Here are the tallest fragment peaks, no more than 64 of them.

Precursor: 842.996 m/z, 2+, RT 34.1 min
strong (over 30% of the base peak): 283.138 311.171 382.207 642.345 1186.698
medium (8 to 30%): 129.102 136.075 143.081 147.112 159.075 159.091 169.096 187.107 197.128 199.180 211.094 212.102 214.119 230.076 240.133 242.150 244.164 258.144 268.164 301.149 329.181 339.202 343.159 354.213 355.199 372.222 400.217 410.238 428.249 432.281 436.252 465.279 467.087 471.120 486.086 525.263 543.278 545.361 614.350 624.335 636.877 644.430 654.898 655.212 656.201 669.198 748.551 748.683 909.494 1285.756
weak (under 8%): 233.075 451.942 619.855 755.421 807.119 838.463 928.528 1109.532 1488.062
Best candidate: AAASVVPSASSLVITALK, probability 99%
Formula: C75H133N19O24
Intensity explained: 43%
Backbone bonds with an ion: 9 of 17
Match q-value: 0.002
Protein: Large ribosomal subunit protein uL11A (RPL12A, P0CX53)
Protein's organism: Saccharomyces cerevisiae
Measured neutral mass: 1683.977 Da
Peptide ends: one end was not made by the enzyme
Order taken from the database: P7-L12, T15-L17
Annotation:
1186.698,y(12)
382.207,b(5)-H2O
283.138,b(4)-H2O
543.278,internal PSASSL
240.133,internal ASV-H2O
400.217,b(5)
143.081,b(2)
372.222,a(5)
1285.756,y(13)
214.119,b(3)
301.149,b(4)
329.181,internal AASV
258.144,internal ASV
432.281,y(4)
343.159,internal PSAS
644.430,y(6)
147.112,y(1)
355.199,internal VPSA
545.361,y(5)
129.102,y(1)-H2O

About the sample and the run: The sample was sourced from Saccharomyces cerevisiae. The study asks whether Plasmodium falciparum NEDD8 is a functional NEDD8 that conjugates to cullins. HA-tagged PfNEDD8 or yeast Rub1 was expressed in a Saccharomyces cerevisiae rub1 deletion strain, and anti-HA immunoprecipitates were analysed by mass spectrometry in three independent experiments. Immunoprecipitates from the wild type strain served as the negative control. Sample details: strain: BY4741; material: anti-HA immunoprecipitate of cell lysate; genotype: wild type; treatment: anti-HA immunoprecipitation; medium: YPD; extract: in-gel tryptic digest. Proteolytic enzyme: trypsin. Which instrument and fragmentation? Q Exactive HF and HCD.